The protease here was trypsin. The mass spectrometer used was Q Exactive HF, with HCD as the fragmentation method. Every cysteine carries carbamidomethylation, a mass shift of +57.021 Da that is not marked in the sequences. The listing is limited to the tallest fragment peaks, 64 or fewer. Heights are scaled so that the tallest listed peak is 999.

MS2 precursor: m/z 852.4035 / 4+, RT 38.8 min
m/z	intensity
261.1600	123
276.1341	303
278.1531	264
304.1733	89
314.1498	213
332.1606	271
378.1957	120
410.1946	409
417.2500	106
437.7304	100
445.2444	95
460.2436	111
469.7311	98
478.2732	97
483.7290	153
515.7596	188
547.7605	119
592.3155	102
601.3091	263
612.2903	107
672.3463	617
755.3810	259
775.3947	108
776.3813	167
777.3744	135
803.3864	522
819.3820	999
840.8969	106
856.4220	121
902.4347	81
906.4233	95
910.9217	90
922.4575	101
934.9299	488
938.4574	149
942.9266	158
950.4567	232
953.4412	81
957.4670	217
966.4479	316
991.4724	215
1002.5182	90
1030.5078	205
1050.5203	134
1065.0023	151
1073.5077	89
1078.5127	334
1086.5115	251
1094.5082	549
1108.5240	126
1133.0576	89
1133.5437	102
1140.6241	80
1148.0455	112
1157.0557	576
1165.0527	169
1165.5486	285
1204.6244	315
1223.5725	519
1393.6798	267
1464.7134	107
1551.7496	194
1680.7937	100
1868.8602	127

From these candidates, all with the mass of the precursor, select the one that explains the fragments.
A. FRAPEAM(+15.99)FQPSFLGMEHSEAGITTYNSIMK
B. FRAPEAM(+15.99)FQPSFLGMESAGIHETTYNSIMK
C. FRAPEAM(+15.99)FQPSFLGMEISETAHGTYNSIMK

Choice B, FRAPEAM(+15.99)FQPSFLGMESAGIHETTYNSIMK.

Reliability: secure
Ions assigned:
mz,ion
278.1531,y2
478.2732,y4
592.3155,y5
755.3810,y6
378.1957,y6^2
856.4220,y7
957.4670,y8
1086.5115,y9
1223.5725,y10
612.2903,y10^2
1393.6798,y12
1464.7134,y13
1551.7496,y14
776.3813,y14^2
1680.7937,y15
840.8969,y15^2
906.4233,y16^2
1868.8602,y17
934.9299,y17^2
991.4724,y18^2
1065.0023,y19^2
1108.5240,y20^2
1157.0557,y21^2
304.1733,b2
601.3091,b5
672.3463,b6
819.3820,b7
410.1946,b7^2
966.4479,b8
483.7290,b8^2
1094.5082,b9
547.7605,b9^2
1148.0455,y21-H2O^2
1030.5078,b9-CH4SO
938.4574,a8
261.1600,internal FL
276.1341,internal FQ
314.1498,internal PSF-H2O
332.1606,internal PSF
445.2444,internal PSFL